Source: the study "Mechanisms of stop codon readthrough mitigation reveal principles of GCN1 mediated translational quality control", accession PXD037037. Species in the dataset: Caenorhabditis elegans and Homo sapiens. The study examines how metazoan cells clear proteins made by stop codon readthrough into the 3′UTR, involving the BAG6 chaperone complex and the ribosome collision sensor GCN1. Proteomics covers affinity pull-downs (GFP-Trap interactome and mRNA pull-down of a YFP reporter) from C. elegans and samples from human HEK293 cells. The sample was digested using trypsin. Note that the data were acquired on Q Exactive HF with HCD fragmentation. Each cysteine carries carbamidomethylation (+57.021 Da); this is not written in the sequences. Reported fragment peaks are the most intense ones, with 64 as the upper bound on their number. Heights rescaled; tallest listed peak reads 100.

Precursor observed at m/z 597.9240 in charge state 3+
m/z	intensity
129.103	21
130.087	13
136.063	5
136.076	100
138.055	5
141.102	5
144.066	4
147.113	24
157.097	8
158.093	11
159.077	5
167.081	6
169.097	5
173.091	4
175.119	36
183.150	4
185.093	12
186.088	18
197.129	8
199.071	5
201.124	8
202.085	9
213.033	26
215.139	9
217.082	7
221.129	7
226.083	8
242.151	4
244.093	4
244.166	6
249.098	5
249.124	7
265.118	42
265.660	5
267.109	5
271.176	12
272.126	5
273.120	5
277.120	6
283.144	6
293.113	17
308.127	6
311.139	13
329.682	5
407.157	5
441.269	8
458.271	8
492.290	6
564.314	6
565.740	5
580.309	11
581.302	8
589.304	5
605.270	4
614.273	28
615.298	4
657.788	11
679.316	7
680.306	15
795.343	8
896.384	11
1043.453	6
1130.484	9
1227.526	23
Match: YENASPSFTDSR(+0.98)ECK (low)
Precursor neutral mass: 1790.750 Da
Fragment matches:
y1	147.113
y5	680.306
y6	795.343
y8	1043.453
y9	1130.484
y9^2	565.740
y10	1227.526
y10^2	614.273
y11^2	657.788
b2	293.113
b3	407.157
b8	896.384
y1-H2O	129.103
y1-NH3	130.087
y10-H2O^2	605.270
a2	265.118
internal SP-CO	157.097
internal NA-CO	158.093
internal AS	159.077
internal SP-H2O	167.081
internal SP	185.093
internal NA	186.088
internal TD-H2O	199.071
internal TD	217.082
internal FT-CO	221.129
internal EN-H2O	226.083
internal EN	244.093
internal FT	249.124
internal SPS	272.126
internal NAS	273.120
Y immonium	136.076